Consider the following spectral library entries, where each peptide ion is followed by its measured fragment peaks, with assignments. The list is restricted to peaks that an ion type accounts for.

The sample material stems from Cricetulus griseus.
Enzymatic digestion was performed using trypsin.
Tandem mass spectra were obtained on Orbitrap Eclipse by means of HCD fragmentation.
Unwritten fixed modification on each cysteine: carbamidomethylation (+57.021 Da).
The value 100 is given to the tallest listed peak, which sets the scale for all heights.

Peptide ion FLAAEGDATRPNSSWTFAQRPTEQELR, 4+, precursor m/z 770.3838
1322.625 = 1% "b24-H2O²⁺"
1024.006 = 5% "y17²⁺"
977.819 = 7% "y26³⁺"
940.124 = 100% "y25³⁺"
916.444 = 34% "y24³⁺"
892.765 = 27% "y23³⁺"
872.449 = 2% "y7"
849.751 = 30% "y22³⁺"
830.744 = 4% "y21³⁺"
792.402 = 10% "y20³⁺"
738.384 = 2% "y12²⁺"
687.862 = 1% "y11²⁺"
545.305 = 1% "y4"
403.235 = 2% "b4"
332.198 = 9% "b3"
288.204 = 6% "y2"
261.160 = 20% "b2"
233.165 = 34% "a2"
185.129 = 1% "internal LA"
175.119 = 2% "y1"
Assignment confidence: secure, 99%

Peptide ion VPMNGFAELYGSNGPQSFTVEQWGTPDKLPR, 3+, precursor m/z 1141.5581
1527.798 = 47% "y13 13C"
1526.804 = 32% "y13"
1426.747 = 30% "y12 13C"
1425.747 = 26% "y12"
1389.685 = 63% "y25²⁺ 13C"
1389.177 = 21% "y25²⁺"
1380.657 = 22% "y25-NH3²⁺"
1326.678 = 65% "y11"
1232.600 = 30% "y22²⁺"
1197.634 = 36% "y10"
1151.568 = 74% "y21²⁺ 13C"
1151.071 = 39% "y21²⁺"
1069.579 = 79% "y9"
959.468 = 21% "b9"
883.500 = 93% "y8"
725.431 = 100% "y6"
717.339 = 26% "b7"
663.843 = 23% "y11²⁺"
513.352 = 85% "y4"
343.144 = 35% "internal PMN"
272.172 = 74% "y2"
197.129 = 39% "b2"
175.119 = 82% "y1"
169.134 = 22% "a2"
Assignment confidence: secure, 99%

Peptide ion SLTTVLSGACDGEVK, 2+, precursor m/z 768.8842
1336.642 = 9% "y13"
1235.593 = 16% "y12"
1134.546 = 22% "y11"
1035.478 = 100% "y10"
1017.469 = 6% "y10-H2O"
922.395 = 89% "y9"
904.390 = 3% "y9-H2O"
835.363 = 51% "y8"
778.341 = 11% "y7"
707.304 = 10% "y6"
597.362 = 6% "b6-H2O"
547.274 = 5% "y5"
502.288 = 7% "b5"
484.277 = 24% "b5-H2O"
474.293 = 5% "a5"
432.246 = 16% "y4"
415.256 = 3% "internal LTTV"
403.220 = 4% "b4"
385.209 = 32% "b4-H2O"
302.172 = 13% "b3"
284.161 = 20% "b3-H2O"
276.065 = 4% "internal CD"
246.182 = 6% "y2"
203.103 = 3% "internal TT"
201.124 = 26% "b2"
185.092 = 10% "internal TT-H2O"
173.129 = 22% "a2"
147.113 = 6% "y1"
130.086 = 3% "y1-NH3"
129.102 = 7% "y1-H2O"
Assignment confidence: secure, 99%

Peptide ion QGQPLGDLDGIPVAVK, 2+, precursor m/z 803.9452
1293.745 = 100% "y13"
1196.692 = 10% "y12"
1094.550 = 8% "b11"
1083.606 = 51% "y11"
1076.538 = 9% "b11-H2O"
1026.586 = 11% "y10"
911.559 = 15% "y9"
798.474 = 15% "y8"
794.941 = 37% "p-H2O²⁺"
702.400 = 12% "y14-H2O²⁺"
683.447 = 19% "y7"
647.376 = 52% "y13²⁺"
611.305 = 9% "internal PLGDLD"
513.341 = 77% "y5"
394.173 = 15% "b4-NH3"
383.194 = 13% "internal PLGD"
367.235 = 8% "internal GIPV"
317.219 = 12% "y3"
314.147 = 55% "b3"
297.120 = 33% "b3-NH3"
296.136 = 16% "b3-H2O"
268.166 = 12% "internal PLG"
197.129 = 9% "internal PV"
186.088 = 14% "b2"
169.134 = 8% "internal PV-CO"
147.113 = 15% "y1"
Assignment confidence: secure, 99%